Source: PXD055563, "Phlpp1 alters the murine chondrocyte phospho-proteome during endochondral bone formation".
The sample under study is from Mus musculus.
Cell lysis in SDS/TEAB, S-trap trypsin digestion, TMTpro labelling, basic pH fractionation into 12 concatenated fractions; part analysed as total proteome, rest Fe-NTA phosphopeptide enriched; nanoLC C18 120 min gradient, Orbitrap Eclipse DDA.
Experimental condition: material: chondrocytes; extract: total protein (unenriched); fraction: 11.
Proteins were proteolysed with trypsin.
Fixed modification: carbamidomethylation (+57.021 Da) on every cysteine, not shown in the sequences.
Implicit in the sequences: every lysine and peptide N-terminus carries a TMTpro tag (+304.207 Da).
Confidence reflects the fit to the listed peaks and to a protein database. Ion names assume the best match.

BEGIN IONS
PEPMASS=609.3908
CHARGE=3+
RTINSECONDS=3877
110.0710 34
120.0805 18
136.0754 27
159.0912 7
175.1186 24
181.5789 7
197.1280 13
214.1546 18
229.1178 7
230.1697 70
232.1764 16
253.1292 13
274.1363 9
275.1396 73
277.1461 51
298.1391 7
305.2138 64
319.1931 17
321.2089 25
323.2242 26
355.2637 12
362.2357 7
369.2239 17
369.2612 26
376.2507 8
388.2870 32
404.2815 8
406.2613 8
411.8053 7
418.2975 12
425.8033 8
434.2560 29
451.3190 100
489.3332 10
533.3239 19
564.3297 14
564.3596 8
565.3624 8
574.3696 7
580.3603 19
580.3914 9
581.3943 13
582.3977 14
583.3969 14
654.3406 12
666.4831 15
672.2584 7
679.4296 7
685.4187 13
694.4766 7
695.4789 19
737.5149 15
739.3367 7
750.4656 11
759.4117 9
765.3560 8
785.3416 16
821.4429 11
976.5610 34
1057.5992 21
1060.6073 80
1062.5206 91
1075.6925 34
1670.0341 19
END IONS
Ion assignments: {"451.3190": "y1", "305.2138": "intact tag", "976.5610": "y6", "369.2612": "b1²⁺", "580.3603": "y2", "737.5149": "b1", "750.4656": "y4", "565.3624": "b5-H2O²⁺", "425.8033": "b2²⁺", "679.4296": "y3", "574.3696": "b5²⁺"}
Rank 1: KIPEAVEK
Estimated probability: 99%
Also possible: -
Modifications: only the fixed ones | Formula: C65[13C]21H147N13[15N]6O22 | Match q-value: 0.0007 | Source protein: Ubiquitin carboxyl-terminal hydrolase 10 (Usp10, P52479) | Precursor neutral mass: 1825.151 Da | Residues whose order the peaks leave open: P3-E4